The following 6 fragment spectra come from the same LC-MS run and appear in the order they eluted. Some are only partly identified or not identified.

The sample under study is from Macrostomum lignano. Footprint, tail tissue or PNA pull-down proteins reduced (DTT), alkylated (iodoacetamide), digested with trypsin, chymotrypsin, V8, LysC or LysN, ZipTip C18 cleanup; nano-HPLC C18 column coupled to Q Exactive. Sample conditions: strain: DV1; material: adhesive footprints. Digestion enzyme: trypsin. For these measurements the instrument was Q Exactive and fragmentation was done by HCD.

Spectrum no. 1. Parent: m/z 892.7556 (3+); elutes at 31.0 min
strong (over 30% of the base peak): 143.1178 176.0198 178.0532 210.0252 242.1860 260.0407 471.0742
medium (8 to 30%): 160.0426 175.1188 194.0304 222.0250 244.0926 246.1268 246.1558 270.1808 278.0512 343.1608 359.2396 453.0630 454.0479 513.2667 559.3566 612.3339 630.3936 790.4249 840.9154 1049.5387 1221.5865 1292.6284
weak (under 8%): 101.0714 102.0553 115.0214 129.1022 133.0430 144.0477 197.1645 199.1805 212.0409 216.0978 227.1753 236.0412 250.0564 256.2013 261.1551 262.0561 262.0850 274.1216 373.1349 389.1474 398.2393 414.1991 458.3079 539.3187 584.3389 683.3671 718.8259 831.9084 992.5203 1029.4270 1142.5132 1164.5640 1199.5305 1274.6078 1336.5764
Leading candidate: [Carbamidomethyl]-LVQDVANNTNEEAGDGTTC[Carbamidomethyl]ATVLAR
Confidence: 70%
Alternative assignments: nothing close
Annotation: 101.0714: imm Q, 102.0553: imm E, 133.0430: imm C(cam), 143.1178: a1, 175.1188: y1, 242.1860: a2, 244.0926: internal AGD, 246.1558: y2, 270.1808: b2, 343.1608: internal VQD, 359.2396: y3, 373.1349: internal NEE, 398.2393: b3, 414.1991: internal QDVA, 458.3079: y4, 513.2667: b4, 559.3566: y5, 584.3389: a5, 612.3339: b5, 630.3936: y6, 683.3671: b6, 790.4249: y7, 992.5203: y9, 1049.5387: y10, 1164.5640: y11, 1221.5865: y12, 1274.6078: y13-H2O, 1292.6284: y13

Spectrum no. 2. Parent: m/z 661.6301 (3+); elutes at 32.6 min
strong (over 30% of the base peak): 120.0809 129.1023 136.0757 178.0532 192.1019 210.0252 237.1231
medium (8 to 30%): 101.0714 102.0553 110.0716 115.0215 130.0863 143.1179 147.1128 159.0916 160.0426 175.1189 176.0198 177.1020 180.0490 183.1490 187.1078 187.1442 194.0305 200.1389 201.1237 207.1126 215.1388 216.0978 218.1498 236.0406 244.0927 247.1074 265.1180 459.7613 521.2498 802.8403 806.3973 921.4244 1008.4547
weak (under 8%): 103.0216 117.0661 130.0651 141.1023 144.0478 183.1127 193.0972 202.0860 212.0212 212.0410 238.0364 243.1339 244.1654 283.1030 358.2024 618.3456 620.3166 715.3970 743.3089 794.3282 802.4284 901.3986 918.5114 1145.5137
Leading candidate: YTITEDNHSDWVSC[Carbamidomethyl]VR as its M+1 isotope
Confidence: 99%
Alternative assignments: nothing close
Residues whose order the peaks leave open: Y1-T2, T4-N7, S13-V15
Annotation: 102.0553: imm E, 110.0716: imm H, 136.0757: imm Y, 159.0916: imm W, 175.1189: y1, 237.1231: a2, 247.1074: b2-H2O, 265.1180: b2, 521.2498: y4, 620.3166: y5, 743.3089: y12-H2O^2, 794.3282: y13-NH3^2, 802.8403: y13^2, 806.3973: y6, 901.3986: y15-NH3^2, 921.4244: y7, 1008.4547: y8, 1145.5137: y9

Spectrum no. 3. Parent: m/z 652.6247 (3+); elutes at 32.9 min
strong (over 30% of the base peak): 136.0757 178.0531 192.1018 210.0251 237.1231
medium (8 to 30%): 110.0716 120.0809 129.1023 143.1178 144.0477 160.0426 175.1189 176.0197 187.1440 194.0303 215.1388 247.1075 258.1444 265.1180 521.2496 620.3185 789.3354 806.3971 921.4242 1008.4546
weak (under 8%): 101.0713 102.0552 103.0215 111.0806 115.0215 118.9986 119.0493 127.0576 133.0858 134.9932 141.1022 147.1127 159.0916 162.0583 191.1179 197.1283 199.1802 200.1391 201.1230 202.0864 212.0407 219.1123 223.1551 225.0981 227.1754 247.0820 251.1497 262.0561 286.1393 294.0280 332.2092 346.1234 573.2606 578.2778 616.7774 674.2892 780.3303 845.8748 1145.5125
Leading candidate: YTITEDSHSDWVSC[Carbamidomethyl]VR as its M+1 isotope
Confidence: 99%
Alternative assignments: nothing close
Residues whose order the peaks leave open: Y1-T2, T4-E5, S13-V15
Annotation: 102.0552: imm E, 110.0716: imm H, 136.0757: imm Y, 159.0916: imm W, 175.1189: y1, 237.1231: a2, 247.1075: b2-H2O, 265.1180: b2, 346.1234: internal TED, 521.2496: y4, 573.2606: y9^2, 616.7774: y10^2, 620.3185: y5, 674.2892: y11^2, 780.3303: y13-H2O^2, 789.3354: y13^2, 806.3971: y6, 845.8748: y14^2, 921.4242: y7, 1008.4546: y8, 1145.5125: y9

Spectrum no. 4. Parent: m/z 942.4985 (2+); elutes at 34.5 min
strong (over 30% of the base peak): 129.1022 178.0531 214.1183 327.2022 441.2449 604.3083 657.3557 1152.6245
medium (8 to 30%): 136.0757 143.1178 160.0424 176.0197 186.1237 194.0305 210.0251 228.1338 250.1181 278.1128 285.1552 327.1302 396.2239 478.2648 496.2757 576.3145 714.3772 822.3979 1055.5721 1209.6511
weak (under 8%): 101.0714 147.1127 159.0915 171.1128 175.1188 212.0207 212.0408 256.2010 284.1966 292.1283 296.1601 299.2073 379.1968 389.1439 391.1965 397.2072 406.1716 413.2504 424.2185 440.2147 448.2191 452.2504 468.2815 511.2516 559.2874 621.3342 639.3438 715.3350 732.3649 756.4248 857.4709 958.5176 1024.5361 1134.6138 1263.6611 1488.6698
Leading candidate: [Carbamidomethyl]-VGINYQPPTTVPGGDLAK
Confidence: 75%
Alternative assignments: nothing close
Annotation: 101.0714: imm Q, 129.1022: a1, 136.0757: imm Y, 143.1178: internal GI-CO, 147.1127: y1, 171.1128: internal GI, 186.1237: a2, 214.1183: b2, 228.1338: internal IN, 250.1181: internal NY-CO, 278.1128: internal NY, 285.1552: internal GIN, 292.1283: internal YQ, 296.1601: internal PPT, 299.2073: a3, 327.1302: internal PGGD, 327.2022: b3, 391.1965: internal INY, 397.2072: internal PPTT, 406.1716: internal NYQ, 413.2504: a4, 424.2185: b4-NH3, 440.2147: internal PGGDL, 441.2449: b4, 448.2191: internal GINY, 496.2757: internal PPTTV, 511.2516: internal PGGDLA, 576.3145: a5, 604.3083: b5, 639.3438: y7-H2O, 657.3557: y7, 715.3350: b6-NH3, 732.3649: b6, 756.4248: y8, 857.4709: y9, 958.5176: y10, 1055.5721: y11, 1134.6138: y12-H2O, 1152.6245: y12, 1263.6611: y13-NH3

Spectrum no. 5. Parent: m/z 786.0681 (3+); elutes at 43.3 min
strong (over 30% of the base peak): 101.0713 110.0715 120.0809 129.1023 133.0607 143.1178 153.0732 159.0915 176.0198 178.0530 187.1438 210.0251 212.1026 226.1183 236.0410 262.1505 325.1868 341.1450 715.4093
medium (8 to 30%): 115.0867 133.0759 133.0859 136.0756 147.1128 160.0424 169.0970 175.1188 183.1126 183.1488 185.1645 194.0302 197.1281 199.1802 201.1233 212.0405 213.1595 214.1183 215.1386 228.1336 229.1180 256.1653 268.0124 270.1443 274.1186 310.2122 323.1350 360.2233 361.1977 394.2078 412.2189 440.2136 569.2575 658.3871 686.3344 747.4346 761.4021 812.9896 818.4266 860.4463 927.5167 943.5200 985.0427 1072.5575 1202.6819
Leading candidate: ETQVEVPQVSWEDIGGLQNVK as its M+1 isotope
Confidence: 90%
Alternative assignments: nothing close
Residues whose order the peaks leave open: E1-V6, P7-W11, D13-I14, G16-Q18, N19-V20
Annotation: 101.0713: imm Q, 129.1023: y1-H2O, 147.1128: y1, 159.0915: imm W, 341.1450: b3-H2O, 360.2233: y3, 440.2136: b4-H2O, 569.2575: b5-H2O, 658.3871: y6, 686.3344: b6, 715.4093: y7, 943.5200: y9, 1072.5575: y10

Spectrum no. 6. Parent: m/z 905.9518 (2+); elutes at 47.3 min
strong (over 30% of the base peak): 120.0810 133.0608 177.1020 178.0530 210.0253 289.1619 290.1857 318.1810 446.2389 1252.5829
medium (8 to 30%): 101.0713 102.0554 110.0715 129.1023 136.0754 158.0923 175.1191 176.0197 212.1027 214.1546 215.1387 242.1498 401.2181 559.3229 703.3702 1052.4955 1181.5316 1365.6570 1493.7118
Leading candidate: [Carbamidomethyl]-FLQIAEAYDVLSDNR
Confidence: 70%
Alternative assignments: nothing close
Annotation: 101.0713: imm Q, 102.0554: imm E, 120.0810: imm F, 136.0754: imm Y, 158.0923: y1-NH3, 175.1191: y1, 177.1020: a1, 214.1546: internal LQ-CO, 242.1498: internal LQ, 289.1619: y2, 290.1857: a2, 318.1810: b2, 446.2389: b3, 559.3229: b4, 703.3702: y6, 1052.4955: y9, 1181.5316: y10, 1252.5829: y11, 1365.6570: y12, 1493.7118: y13